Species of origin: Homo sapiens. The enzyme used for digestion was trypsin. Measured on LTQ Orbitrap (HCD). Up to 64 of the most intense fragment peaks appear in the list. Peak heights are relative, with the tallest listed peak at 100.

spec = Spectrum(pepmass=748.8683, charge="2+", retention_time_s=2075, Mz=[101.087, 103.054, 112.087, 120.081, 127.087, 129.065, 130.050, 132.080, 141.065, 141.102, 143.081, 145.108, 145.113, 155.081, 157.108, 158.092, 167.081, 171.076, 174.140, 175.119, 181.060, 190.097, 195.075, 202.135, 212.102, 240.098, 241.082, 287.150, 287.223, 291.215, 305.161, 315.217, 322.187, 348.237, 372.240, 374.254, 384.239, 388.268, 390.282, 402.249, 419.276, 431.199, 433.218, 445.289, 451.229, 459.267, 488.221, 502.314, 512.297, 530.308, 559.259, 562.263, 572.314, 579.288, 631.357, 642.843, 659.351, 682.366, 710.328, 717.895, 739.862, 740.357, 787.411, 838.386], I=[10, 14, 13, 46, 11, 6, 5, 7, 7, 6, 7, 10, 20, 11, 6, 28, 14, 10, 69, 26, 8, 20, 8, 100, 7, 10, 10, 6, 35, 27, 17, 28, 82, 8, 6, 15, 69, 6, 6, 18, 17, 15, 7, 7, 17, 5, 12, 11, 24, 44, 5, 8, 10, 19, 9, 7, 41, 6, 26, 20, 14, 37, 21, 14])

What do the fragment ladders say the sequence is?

The neutral mass calculated from the precursor m/z 748.8683 and charge 2+ is 1495.722 Da.

y ladder from the C-terminus, baseline water + proton = 19.018:
y1 175.119: +156.101 = R
y2 322.187: +147.068 = F
y3 451.229: +129.042 = E
y4 579.288: +128.059 = Q
y5 710.328: +131.040 = M
y6 838.386: +128.058 = Q
How far from the last y ion to MH+? 658.34 = a gap, left open

Here is the b series, read from the N-terminus and starting from a proton (1.007):
b2 315.217: +314.210 = a gap that could be A + V, or G + L/I, after taking off the terminal +144.10
b3 402.249: +87.032 = S
b4 530.308: +128.059 = Q
b5 659.351: +129.043 = E
b6 787.411: +128.060 = Q

So far the sequence reads <gap 314.210>SQEQMQEFR, with masses in place of the unread parts.

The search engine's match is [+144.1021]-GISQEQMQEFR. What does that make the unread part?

- [+144.1021]-GI: calculated 314.208, observed 314.210
The whole peptide comes to 1495.721 Da, against 1495.722 measured.

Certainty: 99%
Fragment assignments:
y1	175.12
y2	322.19
y3	451.23
y4	579.29
y5	710.33
y6	838.39
b2	315.22
b3	402.25
b4	530.31
b5	659.35
b6	787.41
y1-H2O	157.11
y1-NH3	158.09
y2-NH3	305.16
y3-H2O	433.22
y4-NH3	562.26
b3-H2O	384.24
b4-H2O	512.30
a2	287.22
a3	374.25
a4	502.31
a5	631.36
prec-H2O 2+	739.86
prec-NH3 2+	740.36
R-NH3 immonium	112.09
F immonium	120.08
cleaved tag	145.11